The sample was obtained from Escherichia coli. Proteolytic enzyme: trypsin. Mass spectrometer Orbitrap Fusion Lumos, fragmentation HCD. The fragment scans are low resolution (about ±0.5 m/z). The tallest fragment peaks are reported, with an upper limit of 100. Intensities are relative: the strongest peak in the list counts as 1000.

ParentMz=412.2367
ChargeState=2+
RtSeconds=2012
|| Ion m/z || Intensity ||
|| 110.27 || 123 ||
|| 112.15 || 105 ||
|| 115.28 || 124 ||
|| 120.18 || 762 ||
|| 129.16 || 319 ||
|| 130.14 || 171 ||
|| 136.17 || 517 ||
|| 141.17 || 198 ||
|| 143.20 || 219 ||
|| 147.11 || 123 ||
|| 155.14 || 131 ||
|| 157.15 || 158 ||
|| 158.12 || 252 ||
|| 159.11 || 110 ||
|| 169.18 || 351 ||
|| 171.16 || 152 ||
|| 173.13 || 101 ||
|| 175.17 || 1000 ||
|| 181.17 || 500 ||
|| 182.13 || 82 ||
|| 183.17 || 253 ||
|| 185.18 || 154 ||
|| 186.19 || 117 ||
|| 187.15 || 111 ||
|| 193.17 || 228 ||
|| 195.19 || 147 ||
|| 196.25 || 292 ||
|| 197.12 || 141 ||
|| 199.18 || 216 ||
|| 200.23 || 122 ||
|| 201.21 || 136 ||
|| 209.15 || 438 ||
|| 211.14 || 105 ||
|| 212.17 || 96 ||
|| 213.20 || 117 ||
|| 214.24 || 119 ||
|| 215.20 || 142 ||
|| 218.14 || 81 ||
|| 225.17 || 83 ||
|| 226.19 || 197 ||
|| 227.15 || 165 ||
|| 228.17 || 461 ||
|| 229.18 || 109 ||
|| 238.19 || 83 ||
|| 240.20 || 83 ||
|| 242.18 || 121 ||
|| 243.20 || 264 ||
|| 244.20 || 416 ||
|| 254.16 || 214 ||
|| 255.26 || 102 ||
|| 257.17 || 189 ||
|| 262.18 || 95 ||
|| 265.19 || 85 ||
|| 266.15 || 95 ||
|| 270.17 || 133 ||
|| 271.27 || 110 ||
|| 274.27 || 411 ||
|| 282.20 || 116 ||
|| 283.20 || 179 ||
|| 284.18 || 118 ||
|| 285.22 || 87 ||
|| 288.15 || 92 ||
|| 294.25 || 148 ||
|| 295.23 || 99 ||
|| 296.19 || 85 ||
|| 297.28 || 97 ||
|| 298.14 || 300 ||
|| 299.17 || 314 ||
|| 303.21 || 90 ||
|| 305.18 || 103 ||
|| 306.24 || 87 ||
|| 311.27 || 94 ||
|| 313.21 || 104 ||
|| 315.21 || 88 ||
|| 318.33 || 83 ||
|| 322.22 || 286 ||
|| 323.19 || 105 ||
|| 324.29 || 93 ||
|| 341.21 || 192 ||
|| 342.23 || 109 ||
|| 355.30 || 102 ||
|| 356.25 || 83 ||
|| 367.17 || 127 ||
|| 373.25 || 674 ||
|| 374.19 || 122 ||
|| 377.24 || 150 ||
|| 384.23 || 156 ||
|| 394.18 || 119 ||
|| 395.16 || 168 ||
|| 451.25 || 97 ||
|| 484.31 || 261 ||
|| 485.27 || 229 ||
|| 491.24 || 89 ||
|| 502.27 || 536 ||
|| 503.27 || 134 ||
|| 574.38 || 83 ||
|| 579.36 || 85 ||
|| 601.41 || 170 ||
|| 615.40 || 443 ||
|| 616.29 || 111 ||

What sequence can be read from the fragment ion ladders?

At charge 2+, a precursor m/z of 412.2367 gives a neutral mass of 822.459 Da.

y series, reading in from the C-terminus, initial value water plus a proton (19.018):
y1 175.17: +156.15 = R
y2 274.27: +99.10 = V
y3 373.25: +98.98 = V
y4 502.27: +129.02 = E
y5 615.40: +113.13 = L/I
Step from the last y ion to MH+: 208.07 = a mass that would fit A + H

b series, read from the N-terminus, beginning at a proton (1.007):
b? 112.15: +111.14 = an unresolved gap
b? 209.15: +97.00 = P
b? 322.22: +113.07 = L/I
b? 451.25: +129.03 = E
Spacing between the final b ion and MH+ minus water: 354.21 = an unresolved gap

Combined: <gap 111.14>PLEVVR. These steps give only the mass of each gap. Mass does not tell L from I, so L stands for either.

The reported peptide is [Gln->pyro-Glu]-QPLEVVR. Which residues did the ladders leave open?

Gap 111.14 -> [Gln->pyro-Glu]-Q (111.032)
The whole peptide comes to 822.460 Da, against 822.459 measured.

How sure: secure
Assignments: 112.15 -> b1, 157.15 -> y1-H2O, 175.17 -> y1, 181.17 -> a2, 209.15 -> b2, 274.27 -> y2, 294.25 -> a3, 305.18 -> b3-NH3, 322.22 -> b3, 355.30 -> y3-H2O, 373.25 -> y3, 374.19 -> y3 13C, 451.25 -> b4, 502.27 -> y4, 503.27 -> y4 13C, 615.40 -> y5, 616.29 -> y5 13C